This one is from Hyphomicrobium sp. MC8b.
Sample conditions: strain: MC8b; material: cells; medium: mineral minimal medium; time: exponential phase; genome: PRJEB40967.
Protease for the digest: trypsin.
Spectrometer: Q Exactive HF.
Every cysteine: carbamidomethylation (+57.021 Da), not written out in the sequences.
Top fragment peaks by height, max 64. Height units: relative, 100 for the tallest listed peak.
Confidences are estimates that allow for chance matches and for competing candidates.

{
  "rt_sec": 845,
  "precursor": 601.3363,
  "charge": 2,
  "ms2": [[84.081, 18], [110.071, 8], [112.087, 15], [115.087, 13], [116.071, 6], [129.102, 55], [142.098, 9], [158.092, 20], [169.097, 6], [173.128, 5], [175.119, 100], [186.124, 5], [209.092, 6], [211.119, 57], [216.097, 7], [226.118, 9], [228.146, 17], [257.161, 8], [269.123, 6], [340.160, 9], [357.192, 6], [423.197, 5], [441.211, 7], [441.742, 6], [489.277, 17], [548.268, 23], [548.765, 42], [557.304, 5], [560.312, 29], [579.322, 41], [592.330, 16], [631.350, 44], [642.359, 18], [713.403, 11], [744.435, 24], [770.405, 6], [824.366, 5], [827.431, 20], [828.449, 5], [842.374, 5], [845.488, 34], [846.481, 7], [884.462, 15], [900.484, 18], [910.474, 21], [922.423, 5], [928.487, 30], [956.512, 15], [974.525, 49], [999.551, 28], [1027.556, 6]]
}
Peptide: ARETIAAGGTVR
Certainty: 65%
Lower-ranked matches: ARETLAAGGTVR, probability 35%
Leucine and isoleucine cannot be told apart here.
Fragment matches for the first candidate: 175.119 -> y1; 211.119 -> b2-NH3; 974.525 -> y10; 631.350 -> y7; 845.488 -> y9; 928.487 -> b10; 560.312 -> y6; 999.551 -> a11; 744.435 -> y8; 910.474 -> b10-H2O; 158.092 -> y1-NH3; 827.431 -> b9; 900.484 -> a10; 642.359 -> b6; 228.146 -> b2; 489.277 -> y5; 592.330 -> parent-H2O 2+; 956.512 -> y10-H2O; 112.087 -> immonium R-NH3; 713.403 -> b7; 340.160 -> b3-NH3; 257.161 -> y2-NH3; 216.097 -> internal GGT; 441.211 -> b4-NH3; 1027.556 -> b11; 770.405 -> b8; 357.192 -> b3; 828.449 -> y9-NH3; 557.304 -> y11-NH3 2+